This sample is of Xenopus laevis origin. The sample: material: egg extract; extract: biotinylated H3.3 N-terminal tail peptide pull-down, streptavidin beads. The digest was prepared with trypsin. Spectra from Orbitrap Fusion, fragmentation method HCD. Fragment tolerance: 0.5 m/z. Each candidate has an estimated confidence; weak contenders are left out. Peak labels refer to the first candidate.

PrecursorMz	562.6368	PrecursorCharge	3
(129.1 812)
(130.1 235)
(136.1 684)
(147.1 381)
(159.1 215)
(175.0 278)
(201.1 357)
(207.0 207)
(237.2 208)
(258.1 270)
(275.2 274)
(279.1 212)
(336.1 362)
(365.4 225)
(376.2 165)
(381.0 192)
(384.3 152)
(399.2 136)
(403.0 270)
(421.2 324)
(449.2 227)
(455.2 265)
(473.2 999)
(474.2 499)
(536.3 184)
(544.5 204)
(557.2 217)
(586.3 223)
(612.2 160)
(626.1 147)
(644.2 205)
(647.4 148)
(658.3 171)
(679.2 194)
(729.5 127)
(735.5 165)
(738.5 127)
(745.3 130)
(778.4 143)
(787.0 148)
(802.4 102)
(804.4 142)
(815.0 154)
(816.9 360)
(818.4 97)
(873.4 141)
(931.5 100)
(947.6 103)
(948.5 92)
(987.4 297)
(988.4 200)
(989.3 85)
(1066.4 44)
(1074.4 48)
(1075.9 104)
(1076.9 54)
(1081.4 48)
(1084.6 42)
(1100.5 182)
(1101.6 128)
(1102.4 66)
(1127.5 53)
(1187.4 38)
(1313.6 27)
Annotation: y(1) 147.1 | y(2) 275.2 | y(3) 376.2 | y(4) 473.2 | y(4)(2+) 237.2 | y(5) 586.3 | y(12)(2+) 658.3 | y(14)(2+) 787.0 | b(5) 557.2 | b(5)(2+) 279.1 | b(6) 644.2 | b(9) 987.4 | b(10) 1100.5 | y(1)-18 129.1 | y(2)-17 258.1 | y(4)-18 455.2 | b(9) isotope 988.4 | b(10) isotope 1101.6
Top hit: LEKGESIDDLIPTQK, probability 0.99
Mods: none
Molecular formula: C73H124N18O27
Monoisotopic mass: 1684.8883 Da
Mass error: +0.1 ppm
Matched intensity: 40%
Bonds covered: 10 of 14
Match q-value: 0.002
Observed mass: 1684.889 Da
Order not fixed by the main ion series: E2-K3, G4-E5, I7-D9